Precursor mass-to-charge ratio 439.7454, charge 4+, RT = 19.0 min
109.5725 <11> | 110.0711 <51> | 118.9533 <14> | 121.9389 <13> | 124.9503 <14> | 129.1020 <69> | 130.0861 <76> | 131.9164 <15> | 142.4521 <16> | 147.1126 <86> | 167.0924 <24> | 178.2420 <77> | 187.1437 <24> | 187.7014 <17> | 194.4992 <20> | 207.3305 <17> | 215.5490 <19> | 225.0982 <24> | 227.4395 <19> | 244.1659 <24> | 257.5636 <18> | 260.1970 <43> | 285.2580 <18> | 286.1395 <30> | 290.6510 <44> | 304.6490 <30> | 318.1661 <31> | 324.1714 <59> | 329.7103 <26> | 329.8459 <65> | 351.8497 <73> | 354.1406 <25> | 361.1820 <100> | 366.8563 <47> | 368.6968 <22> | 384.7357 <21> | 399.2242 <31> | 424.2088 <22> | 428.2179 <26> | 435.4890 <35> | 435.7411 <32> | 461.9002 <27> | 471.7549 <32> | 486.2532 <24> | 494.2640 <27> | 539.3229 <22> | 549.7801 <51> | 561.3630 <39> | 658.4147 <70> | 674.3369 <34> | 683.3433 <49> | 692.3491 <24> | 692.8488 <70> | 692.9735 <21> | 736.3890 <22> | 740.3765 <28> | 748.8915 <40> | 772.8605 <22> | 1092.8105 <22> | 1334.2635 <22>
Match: RQEH(cam)KPHQPSTIIK
Match probability: 60%
Could also be: RQEHK(cam)PHQPSTIIK 5%; (cam)-RQEHKPHQPSTIIK 5%; something else 30%
The site of the modification is ambiguous.
Fragment assignments (best match): 147.1126 y1 | 260.1970 y2 | 187.1437 y3^2 | 561.3630 y5 | 658.4147 y6 | 329.7103 y6^2 | 304.6490 b4^2 | 736.3890 b5 | 368.6968 b5^2 | 324.1714 b7^3 | 549.7801 b8^2 | 366.8563 b8^3 | 428.2179 b10^3 | 692.3491 b11^2 | 461.9002 b11^3 | 748.8915 b12^2 | 129.1020 y1-18 | 130.0861 y1-17 | 384.7357 y7-18^2 | 683.3433 b11-18^2 | 740.3765 b12-17^2 | 435.4890 p-17^4 | 286.1395 int(PST) | 399.2242 int(PSTI) | 110.0711 imm H | 435.7411 p-17^4+i

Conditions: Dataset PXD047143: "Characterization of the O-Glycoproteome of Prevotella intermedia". Organism(s): Prevotella intermedia ATCC 25611 = DSM 20706. Sample details: strain: ATCC 25611. The peptides result from digestion with trypsin. Tandem mass spectra were obtained on Orbitrap Fusion Lumos by means of HCD fragmentation.